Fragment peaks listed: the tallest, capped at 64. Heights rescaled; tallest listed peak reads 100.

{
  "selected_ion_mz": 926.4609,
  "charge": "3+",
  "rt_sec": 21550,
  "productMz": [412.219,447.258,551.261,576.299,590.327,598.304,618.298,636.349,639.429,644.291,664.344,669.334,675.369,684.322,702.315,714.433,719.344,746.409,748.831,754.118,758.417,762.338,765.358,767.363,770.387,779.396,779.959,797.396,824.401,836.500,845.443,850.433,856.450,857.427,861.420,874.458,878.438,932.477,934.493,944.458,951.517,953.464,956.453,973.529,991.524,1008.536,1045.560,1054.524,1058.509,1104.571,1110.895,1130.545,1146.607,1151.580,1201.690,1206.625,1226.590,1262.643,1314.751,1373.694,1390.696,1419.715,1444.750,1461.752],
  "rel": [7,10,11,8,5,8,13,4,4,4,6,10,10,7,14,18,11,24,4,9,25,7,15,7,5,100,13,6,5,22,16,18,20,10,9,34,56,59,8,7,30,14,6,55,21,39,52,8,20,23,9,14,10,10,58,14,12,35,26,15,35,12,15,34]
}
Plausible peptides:
1. DALGNFTPSQVWAGAGTMVQAVEAATGK - 90%
Monoisotopic mass: 2776.3490 Da
Mass error: +4.3 ppm
Share of listed intensity explained: 32%
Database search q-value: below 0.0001
Observed mass: 2776.361 Da
Order not shown by the fragments: D1-F6, P8-V11, G14-A15, G16-T17, A24-K28
Peaks accounted for:
mz,ion
447.258,y5
576.299,y6 +E
675.369,y7 +V
746.409,y8 +A
874.458,y9 +Q
973.529,y10 +V
1104.571,y11 +M
1262.643,y13 +GT
1390.696,y15 +GA
1461.752,y16 +A
824.401,y17^2 +W
618.298,b6
719.344,b7 +T
1130.545,b11
856.450,y9-H2O
857.427,y9-NH3
1373.694,y15-NH3
702.315,b7-NH3
412.219,PSQV internal
669.334,PSQVWA internal

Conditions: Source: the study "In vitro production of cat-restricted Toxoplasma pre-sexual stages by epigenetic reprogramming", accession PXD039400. Species listed for the study: Homo sapiens and Toxoplasma gondii RH. Sample conditions: strain: RH AP2XII-1 mAID / AP2XI-2 mAID; material: infected human foreskin fibroblast cells; genotype: AP2XII-1 and AP2XI-2 conditional double knockdown (auxin-inducible degron); treatment: indole-3-acetic acid (AP2 depletion); time: 48 h; medium: DMEM with 10% fetal bovine serum. Proteolysis was carried out with trypsin. MS instrument: Q Exactive HF.